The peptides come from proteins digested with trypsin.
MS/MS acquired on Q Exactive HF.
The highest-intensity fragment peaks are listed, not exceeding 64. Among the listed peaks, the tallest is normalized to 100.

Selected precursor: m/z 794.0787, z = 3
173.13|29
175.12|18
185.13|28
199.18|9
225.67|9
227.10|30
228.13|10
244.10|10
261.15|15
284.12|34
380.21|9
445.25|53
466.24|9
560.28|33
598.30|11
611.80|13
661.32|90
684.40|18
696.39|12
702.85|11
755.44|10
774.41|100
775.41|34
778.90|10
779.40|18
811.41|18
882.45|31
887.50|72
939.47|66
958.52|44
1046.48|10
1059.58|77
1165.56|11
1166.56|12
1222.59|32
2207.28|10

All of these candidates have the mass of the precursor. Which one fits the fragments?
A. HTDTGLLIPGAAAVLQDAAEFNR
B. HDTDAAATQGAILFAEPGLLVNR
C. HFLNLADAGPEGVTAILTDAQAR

Best fit: C
Counting the matched b and y ions gives 1 for A, 1 for B and 14 for C.

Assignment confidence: high
Matched peaks: 175.12 y1, 445.25 y4, 560.28 y5, 661.32 y6, 774.41 y7, 887.50 y8, 1059.58 y10, 696.39 b6, 811.41 b7, 882.45 b8, 939.47 b9, 1165.56 b11, 1222.59 b12, 611.80 b12^2, 380.21 b3-18, 702.85 b14-18^2, 185.13 int LA, 227.10 int PE, 228.13 int LN, 244.10 int DAG, 284.12 int GPE, 1166.56 b11 isotope